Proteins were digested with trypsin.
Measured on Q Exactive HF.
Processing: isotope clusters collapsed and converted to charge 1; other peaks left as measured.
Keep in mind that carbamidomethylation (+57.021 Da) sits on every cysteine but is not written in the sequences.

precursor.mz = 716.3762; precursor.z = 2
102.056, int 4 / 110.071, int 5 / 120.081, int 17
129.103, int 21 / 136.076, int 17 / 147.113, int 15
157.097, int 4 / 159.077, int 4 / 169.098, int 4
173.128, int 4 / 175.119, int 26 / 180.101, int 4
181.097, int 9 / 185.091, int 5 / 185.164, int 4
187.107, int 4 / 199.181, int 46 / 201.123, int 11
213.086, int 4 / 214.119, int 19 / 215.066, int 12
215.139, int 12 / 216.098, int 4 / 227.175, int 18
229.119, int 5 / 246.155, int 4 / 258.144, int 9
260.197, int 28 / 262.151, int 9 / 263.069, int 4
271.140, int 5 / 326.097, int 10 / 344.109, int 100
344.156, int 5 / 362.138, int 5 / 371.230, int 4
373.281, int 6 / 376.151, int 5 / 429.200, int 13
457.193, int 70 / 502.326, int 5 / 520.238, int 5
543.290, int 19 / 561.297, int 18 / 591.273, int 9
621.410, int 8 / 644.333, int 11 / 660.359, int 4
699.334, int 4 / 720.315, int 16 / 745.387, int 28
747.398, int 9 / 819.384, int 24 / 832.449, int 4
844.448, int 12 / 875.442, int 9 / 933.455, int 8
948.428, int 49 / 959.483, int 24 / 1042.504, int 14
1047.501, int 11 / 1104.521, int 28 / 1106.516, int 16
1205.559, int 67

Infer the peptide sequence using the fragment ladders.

From precursor m/z 716.3762 and charge 2+, the neutral mass comes to 1430.738 Da.

y series, read from the C-terminus, beginning at water plus a proton (19.018):
y1 175.119: +156.101 = R
y(n) 591.273: +416.154 = residues not identified by this step
y(n) 720.315: +129.042 = E
y(n) 819.384: +99.069 = V
y(n) 948.428: +129.044 = E
y(n) 1047.501: +99.073 = V
y(n) 1104.521: +57.020 = G
y(n) 1205.559: +101.038 = T
Beyond the last y ion, up to the whole peptide (MH+): 226.19 = a mass that would fit L/I + L/I

That gives <gap 226.19>TGVEVE<gap 416.154>R; these steps do not settle the rest.

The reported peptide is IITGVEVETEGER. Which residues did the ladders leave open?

II weighs 226.168, for the gap of 226.19.
TEGE weighs 416.154, for the gap of 416.154.
Whole peptide: calculated 1430.725 Da, measured 1430.738.

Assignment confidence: 0.90
Peak labels: imm(E) (102.056); y1 (175.119); a2 (199.181); b2 (227.175); internal-TGV (258.144); y3-NH3 (344.156); internal-ITGV (371.230); y5 (591.273); y6 (720.315); y7 (819.384); y8 (948.428); y9 (1047.501); y10 (1104.521); y11 (1205.559)